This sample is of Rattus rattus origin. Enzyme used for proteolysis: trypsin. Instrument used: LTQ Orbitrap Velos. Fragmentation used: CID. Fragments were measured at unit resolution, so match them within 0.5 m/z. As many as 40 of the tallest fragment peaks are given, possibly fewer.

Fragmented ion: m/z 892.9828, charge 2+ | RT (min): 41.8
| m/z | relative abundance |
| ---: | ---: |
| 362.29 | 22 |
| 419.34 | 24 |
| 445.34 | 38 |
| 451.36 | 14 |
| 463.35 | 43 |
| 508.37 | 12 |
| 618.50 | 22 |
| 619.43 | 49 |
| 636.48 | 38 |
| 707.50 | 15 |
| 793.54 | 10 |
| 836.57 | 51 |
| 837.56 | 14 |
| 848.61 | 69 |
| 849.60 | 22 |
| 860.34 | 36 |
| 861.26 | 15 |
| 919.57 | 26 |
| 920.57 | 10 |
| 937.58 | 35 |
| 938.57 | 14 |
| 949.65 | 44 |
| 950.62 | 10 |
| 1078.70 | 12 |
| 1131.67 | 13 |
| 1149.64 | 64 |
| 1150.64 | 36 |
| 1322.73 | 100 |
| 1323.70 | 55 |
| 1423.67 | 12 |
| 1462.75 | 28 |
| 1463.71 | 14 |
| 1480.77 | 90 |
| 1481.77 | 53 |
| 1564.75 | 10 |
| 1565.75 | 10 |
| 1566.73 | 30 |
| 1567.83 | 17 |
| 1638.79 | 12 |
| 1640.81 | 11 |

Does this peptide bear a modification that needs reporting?
Yes. On the peptide: an iTRAQ 8-plex tag on the N-terminus and an iTRAQ 8-plex tag on K11.

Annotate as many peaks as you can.
451.36 is y1+; 508.37 is y2+; 636.48 is y3+; 848.61 is y5+; 949.65 is y6+; 1078.70 is y7+; 1322.73 is y9+; 1423.67 is y10+; 362.29 is b1+; 463.35 is b2+; 707.50 is b4+; 836.57 is b5+; 937.58 is b6+; 1149.64 is b8+; 618.50 is y3-H2O+; 619.43 is y3-NH3+; 445.34 is b2-H2O+; 919.57 is b6-H2O+; 1131.67 is b8-H2O+; 837.56 is b5+ 13C; 849.60 is y5+ 13C; 920.57 is b6-H2O+ 13C; 938.57 is b6+ 13C; 950.62 is y6+ 13C; 1150.64 is b8+ 13C; 1323.70 is y9+ 13C

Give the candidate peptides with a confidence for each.
(itraq8)-GTPFETPDQGK(itraq8) (very high)

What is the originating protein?
ORM1-like protein 3 (Ormdl3, Q6QI25, Rattus norvegicus), residues 69 to 79; the same sequence is also encoded elsewhere (other genes: 2).

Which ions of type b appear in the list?
b1, b2, b4, b5, b6 and b8.